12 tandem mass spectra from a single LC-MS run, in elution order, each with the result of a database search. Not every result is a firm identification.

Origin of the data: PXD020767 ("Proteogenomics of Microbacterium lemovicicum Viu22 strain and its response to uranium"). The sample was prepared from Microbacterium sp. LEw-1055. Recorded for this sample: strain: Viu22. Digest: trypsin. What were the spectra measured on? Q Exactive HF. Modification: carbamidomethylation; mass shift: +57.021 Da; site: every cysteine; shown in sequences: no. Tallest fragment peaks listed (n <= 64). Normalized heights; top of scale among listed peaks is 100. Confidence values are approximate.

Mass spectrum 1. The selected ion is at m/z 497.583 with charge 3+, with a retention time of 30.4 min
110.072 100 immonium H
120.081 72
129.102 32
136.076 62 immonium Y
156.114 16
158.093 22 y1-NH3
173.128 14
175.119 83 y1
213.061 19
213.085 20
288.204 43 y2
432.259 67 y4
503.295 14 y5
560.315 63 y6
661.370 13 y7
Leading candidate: YSHTNLNTGAGSIR
Confidence: fairly confident, 90%
Chemical formula: C62H99N21O22 | Stretches of unproven order: Y1-N7, G11-S12

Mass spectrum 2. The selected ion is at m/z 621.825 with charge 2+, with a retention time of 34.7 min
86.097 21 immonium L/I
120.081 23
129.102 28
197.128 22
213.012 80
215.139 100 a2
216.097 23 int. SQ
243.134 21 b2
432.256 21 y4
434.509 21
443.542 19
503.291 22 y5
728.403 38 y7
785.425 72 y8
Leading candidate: EISQGPQAGSLR
Confidence: fairly confident, 90%
Chemical formula: C51H87N17O19 | Stretches of unproven order: E1-I2, S3-Q4, P6-Q7, G9-R12

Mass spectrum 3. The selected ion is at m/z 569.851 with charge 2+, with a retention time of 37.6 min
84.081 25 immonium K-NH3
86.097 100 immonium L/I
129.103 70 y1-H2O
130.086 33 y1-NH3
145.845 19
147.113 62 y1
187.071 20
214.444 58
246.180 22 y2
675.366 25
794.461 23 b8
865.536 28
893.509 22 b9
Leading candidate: VAERIPAGVVK
Confidence: fairly confident, 90%
Chemical formula: C51H91N15O14 | Stretches of unproven order: V1-G8

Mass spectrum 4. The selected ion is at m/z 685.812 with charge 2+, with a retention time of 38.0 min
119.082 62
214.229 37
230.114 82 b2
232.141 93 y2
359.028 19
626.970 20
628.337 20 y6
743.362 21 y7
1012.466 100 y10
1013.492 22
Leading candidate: TQEPGDDLAPDGR
Confidence: fairly confident, 90%
Chemical formula: C55H87N17O24 | Stretches of unproven order: T1-Q2, P4-D6, L8-D11, G12-R13

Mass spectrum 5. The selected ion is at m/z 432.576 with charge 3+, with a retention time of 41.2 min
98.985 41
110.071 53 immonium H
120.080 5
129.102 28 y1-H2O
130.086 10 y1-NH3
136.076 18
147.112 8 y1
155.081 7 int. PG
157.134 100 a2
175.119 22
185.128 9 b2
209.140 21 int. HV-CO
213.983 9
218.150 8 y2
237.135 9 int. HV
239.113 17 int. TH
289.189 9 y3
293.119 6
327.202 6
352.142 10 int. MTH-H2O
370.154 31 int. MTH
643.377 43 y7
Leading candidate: AIMTHVPGTVAAK
Confidence: fairly confident, 90%
Chemical formula: C57H98N16O16S | Stretches of unproven order: A1-I2, M3-V6, P7-V10

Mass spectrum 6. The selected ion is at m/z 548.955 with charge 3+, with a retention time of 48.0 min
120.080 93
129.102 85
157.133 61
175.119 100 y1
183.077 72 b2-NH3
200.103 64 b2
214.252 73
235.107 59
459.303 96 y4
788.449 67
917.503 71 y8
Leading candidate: AQQGETLETLDGKVR
Confidence: fairly confident, 90%
Chemical formula: C68H117N21O26 | Stretches of unproven order: A1-Q2, Q3-L7, E8-D11, G12-V14

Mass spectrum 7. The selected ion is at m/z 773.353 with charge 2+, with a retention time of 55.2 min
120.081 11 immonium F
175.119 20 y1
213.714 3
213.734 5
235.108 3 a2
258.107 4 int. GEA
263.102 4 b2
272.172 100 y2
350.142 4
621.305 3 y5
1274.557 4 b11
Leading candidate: FDGEALYEHPDPR
Confidence: fairly confident, 90%
Chemical formula: C69H96N18O23 | Stretches of unproven order: F1-D2, G3-E8, H9-D11

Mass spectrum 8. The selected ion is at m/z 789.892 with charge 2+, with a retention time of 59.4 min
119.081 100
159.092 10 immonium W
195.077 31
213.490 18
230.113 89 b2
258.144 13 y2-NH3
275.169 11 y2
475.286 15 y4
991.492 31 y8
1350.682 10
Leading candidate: TQASSLWNTDTVQK
Confidence: fairly confident, 90%
Chemical formula: C67H107N19O25 | Stretches of unproven order: T1-Q2, A3-L6, W7-D10, T11-V12, Q13-K14

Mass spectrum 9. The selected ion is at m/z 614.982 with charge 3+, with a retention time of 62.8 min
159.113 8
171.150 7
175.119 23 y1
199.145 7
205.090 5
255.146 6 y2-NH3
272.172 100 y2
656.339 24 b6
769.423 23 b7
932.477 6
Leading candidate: RIDGVDLVSVSSGGNDPR
Confidence: tentative, 60%
Alternative assignments: anything else - tentative, 40%

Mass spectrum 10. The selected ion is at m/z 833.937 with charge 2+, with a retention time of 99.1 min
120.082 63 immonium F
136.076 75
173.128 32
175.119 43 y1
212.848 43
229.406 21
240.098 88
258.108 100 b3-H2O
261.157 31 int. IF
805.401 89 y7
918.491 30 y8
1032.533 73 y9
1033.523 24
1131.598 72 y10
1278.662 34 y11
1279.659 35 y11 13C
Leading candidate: STSIFVNIATTDLER
Confidence: fairly confident, 90%
Chemical formula: C72H119N19O26 | Stretches of unproven order: S1-I4, A9-E14

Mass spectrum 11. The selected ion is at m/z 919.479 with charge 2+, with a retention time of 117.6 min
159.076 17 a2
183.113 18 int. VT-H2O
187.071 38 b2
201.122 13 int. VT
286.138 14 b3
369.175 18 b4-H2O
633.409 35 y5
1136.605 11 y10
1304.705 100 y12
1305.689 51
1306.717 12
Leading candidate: GEVTFPAGSFPDFVIVR
Confidence: leaning, 80%
Alternative assignments: GEVTFPAGSFPDFVLVR - doubtful, 10%
The I/L forms fit the peaks equally well.

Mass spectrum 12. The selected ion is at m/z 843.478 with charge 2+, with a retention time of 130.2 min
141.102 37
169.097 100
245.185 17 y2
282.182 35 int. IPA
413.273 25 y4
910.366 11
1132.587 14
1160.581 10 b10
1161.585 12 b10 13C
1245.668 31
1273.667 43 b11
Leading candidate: SGIELFEREVIPALI
Confidence: tentative, 60%
Alternative assignments: anything else - tentative, 40%